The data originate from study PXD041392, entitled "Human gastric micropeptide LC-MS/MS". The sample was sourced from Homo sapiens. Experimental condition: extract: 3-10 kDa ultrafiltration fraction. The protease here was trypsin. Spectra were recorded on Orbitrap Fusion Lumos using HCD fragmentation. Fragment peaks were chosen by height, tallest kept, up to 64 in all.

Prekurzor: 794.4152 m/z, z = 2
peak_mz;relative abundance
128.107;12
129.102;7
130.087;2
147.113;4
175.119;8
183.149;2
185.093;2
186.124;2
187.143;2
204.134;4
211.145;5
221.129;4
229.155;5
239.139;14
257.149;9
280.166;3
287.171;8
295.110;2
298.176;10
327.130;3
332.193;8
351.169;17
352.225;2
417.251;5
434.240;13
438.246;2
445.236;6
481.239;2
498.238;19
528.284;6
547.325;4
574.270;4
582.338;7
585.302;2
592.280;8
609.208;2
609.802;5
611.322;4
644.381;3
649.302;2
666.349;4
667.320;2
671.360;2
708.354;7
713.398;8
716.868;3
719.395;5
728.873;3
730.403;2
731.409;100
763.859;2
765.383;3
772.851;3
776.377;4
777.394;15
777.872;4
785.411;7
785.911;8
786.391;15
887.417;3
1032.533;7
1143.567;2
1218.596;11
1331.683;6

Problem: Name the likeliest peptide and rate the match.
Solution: (+42.01)-LTIGEGQQHHLGGAK (0.85)

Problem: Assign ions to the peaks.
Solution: 128.107 = a1, 129.102 = y1-H2O, 130.087 = y1-NH3, 147.113 = y1, 229.155 = a2, 239.139 = b2-H2O, 257.149 = b2, 332.193 = y4, 352.225 = b3-H2O, 582.338 = y6, 609.802 = y12^2+, 666.349 = y13^2+, 708.354 = y14-NH3^2+, 716.868 = y14^2+, 719.395 = y7, 785.411 = parent-H2O^2+, 785.911 = parent-H2O^2+ isotope, 1032.533 = y10, 1218.596 = y12, 1331.683 = y13